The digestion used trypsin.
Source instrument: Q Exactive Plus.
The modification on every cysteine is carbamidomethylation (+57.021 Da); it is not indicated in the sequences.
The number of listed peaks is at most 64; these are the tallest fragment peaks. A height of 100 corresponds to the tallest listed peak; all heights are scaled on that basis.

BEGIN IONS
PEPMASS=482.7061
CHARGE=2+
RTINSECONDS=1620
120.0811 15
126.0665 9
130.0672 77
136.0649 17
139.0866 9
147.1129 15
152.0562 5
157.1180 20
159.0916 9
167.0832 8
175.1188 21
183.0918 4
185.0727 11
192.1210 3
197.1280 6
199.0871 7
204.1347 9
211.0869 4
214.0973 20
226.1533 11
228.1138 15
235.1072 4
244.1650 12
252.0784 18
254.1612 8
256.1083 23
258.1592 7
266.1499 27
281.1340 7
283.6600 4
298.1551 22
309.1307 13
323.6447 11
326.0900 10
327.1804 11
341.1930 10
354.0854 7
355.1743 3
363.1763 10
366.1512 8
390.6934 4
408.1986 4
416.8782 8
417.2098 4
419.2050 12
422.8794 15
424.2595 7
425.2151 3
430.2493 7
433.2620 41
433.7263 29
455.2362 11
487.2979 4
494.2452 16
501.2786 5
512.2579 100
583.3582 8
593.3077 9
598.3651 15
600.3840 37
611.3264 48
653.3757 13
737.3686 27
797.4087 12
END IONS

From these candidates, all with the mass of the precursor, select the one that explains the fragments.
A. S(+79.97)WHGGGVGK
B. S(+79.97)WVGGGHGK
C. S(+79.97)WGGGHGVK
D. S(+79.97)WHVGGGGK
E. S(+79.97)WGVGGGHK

Selected: B, S(+79.97)WVGGGHGK.

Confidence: 0.99
Fragment annotation:
147.1129 y1
159.0916 immonium W
204.1347 y2
256.1083 b2-H3PO4
309.1307 internal GGGH
326.0900 a2
341.1930 y3
354.0854 b2
355.1743 b3-H3PO4
390.6934 y8-NH3(2+)
455.2362 y5
512.2579 y6
611.3264 y7
797.4087 y8